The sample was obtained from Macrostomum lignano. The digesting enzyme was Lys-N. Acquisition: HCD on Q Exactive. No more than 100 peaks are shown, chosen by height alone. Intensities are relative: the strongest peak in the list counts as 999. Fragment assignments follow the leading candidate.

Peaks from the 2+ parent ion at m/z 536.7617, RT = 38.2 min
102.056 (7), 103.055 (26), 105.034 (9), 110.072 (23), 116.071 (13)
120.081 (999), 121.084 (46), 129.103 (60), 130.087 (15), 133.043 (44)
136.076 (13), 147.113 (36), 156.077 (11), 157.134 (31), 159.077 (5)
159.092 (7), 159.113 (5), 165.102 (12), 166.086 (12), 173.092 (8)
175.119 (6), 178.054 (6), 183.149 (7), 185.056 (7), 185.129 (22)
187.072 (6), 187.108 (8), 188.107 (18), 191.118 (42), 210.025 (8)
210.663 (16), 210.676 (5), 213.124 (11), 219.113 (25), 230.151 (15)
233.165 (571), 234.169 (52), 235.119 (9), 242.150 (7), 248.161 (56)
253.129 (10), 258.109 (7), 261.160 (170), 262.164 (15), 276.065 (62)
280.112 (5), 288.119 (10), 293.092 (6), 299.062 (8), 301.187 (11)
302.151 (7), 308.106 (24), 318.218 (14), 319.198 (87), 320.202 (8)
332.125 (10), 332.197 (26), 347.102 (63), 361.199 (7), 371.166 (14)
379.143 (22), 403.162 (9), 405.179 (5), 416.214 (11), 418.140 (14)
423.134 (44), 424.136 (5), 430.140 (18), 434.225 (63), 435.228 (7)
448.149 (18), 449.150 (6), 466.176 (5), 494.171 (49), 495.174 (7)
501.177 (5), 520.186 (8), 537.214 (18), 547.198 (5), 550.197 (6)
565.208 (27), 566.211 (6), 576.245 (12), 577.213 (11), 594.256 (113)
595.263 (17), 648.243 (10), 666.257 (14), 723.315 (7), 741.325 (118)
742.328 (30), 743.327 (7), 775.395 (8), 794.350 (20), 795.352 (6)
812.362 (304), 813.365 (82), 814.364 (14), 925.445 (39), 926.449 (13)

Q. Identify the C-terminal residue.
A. Lysine (K).

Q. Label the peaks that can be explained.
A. 147.113: y1 | 248.161: y2 | 319.198: y3 | 434.225: y4 | 594.256: y5 | 741.325: y6 | 371.166: y6²⁺ | 812.362: y7 | 925.445: y8 | 261.160: b2 | 332.197: b3 | 129.103: y1-H2O | 130.087: y1-NH3 | 230.151: y2-H2O | 301.187: y3-H2O | 416.214: y4-H2O | 576.245: y5-H2O | 723.315: y6-H2O | 794.350: y7-H2O | 233.165: a2 | 157.134: int LA-CO | 159.077: int DA-CO | 173.092: int AT | 185.129: int LA | 187.072: int DA | 191.118: int AF-CO | 219.113: int AF | 276.065: int C[Carbamidomethyl]D | 280.112: int FC[Carbamidomethyl]-CO | 288.119: int DAT | 308.106: int FC[Carbamidomethyl] | 347.102: int C[Carbamidomethyl]DA | 379.143: int AFC[Carbamidomethyl] | 423.134: int FC[Carbamidomethyl]D | 448.149: int C[Carbamidomethyl]DAT | 494.171: int AFC[Carbamidomethyl]D | 120.081: F immonium | 133.043: C(cam) immonium | 121.084: F immonium+i | 234.169: a2+i | 262.164: b2+i | 320.202: y3+i | 424.136: int FC[Carbamidomethyl]D+i | 435.228: y4+i | 449.150: int C[Carbamidomethyl]DAT+i | 495.174: int AFC[Carbamidomethyl]D+i | 595.263: y5+i | 742.328: y6+i | 743.327: y6+2i | 795.352: y7-H2O+i | 813.365: y7+i | 814.364: y7+2i | 926.449: y8+i

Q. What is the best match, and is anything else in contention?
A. FLAFC[Carbamidomethyl]DATK 99%

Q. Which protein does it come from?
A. FH2 domain-containing protein (A0A1I8GE80), residues 383 to 391; the same sequence is also encoded elsewhere (other genes: 2).

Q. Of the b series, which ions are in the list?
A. b2 and b3.